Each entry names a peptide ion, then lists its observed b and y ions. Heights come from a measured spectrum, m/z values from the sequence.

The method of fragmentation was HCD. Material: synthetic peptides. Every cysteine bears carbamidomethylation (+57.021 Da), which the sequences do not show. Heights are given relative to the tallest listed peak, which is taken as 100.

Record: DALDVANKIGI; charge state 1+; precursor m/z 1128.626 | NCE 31
* 187.071,14 b2
* 300.155,19 b3
* 415.182,79 b4
* 430.302,25 y4
* 514.251,46 b5
* 544.345,19 y5
* 585.288,38 b6
* 615.382,14 y6
* 699.331,10 b7
* 714.451,7 y7
* 827.426,14 b8
* 829.478,4 y8
* 940.510,100 b9
* 997.531,17 b10

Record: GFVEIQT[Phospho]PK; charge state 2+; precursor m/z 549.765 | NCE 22
* 147.113,16 y1
* 205.097,41 b2
* 244.166,6 y2
* 304.166,35 b3
* 425.180,13 y3
* 433.208,21 b4
* 447.720,74 y7(2+)
* 521.254,7 y8(2+)
* 546.292,9 b5
* 553.238,26 y4
* 666.322,54 y5
* 674.351,4 b6
* 795.365,100 y6
* 894.433,60 y7

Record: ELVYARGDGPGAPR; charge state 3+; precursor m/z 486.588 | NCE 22
* 243.134,10 b2
* 249.145,8 y5(2+)
* 272.172,2 y2
* 277.656,4 y6(2+)
* 342.202,2 b3
* 400.230,5 y4
* 441.731,9 y9(2+)
* 477.249,41 y10(2+)
* 497.283,4 y5
* 554.305,4 y6
* 558.278,1 b11(2+)
* 558.781,100 y11(2+)
* 608.315,58 y12(2+)
* 664.857,2 y13(2+)

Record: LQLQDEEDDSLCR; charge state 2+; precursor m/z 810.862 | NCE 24
* 175.119,8 y1
* 242.150,100 b2
* 335.150,10 y2
* 355.234,17 b3
* 448.234,5 y3
* 483.293,11 b4
* 535.266,15 y4
* 598.320,7 b5
* 650.293,7 y5
* 690.291,34 y11(2+)
* 754.320,6 y12(2+)
* 765.320,15 y6
* 894.362,29 y7
* 1023.405,23 y8
* 1138.432,65 y9
* 1266.490,45 y10
* 1379.574,91 y11